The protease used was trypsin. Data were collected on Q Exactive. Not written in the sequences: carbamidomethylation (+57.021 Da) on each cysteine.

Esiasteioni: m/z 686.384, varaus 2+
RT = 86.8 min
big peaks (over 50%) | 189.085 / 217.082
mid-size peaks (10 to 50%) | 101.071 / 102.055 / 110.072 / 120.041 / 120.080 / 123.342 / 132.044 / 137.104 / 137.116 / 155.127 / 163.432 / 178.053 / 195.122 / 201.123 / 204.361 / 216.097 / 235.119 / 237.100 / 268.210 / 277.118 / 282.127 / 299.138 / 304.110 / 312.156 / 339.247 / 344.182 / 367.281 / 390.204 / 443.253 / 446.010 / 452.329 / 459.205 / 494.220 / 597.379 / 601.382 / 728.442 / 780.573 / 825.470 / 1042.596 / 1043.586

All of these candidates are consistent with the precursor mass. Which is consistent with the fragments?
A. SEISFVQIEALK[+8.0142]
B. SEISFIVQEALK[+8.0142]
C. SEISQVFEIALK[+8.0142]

Answer: C

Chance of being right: 99%
Matched peaks: 101.071 [imm. Q] | 102.055 [imm. E] | 120.080 [imm. F] | 137.116 [y(1)-H2O] | 155.127 [y(1)] | 189.085 [a(2)] | 201.123 [int. IS] | 216.097 [int. SQ] | 217.082 [b(2)] | 268.210 [y(2)] | 277.118 [int. FE] | 312.156 [b(3)-H2O] | 339.247 [y(3)] | 390.204 [int. FEI] | 452.329 [y(4)] | 728.442 [y(6)] | 1042.596 [y(9)]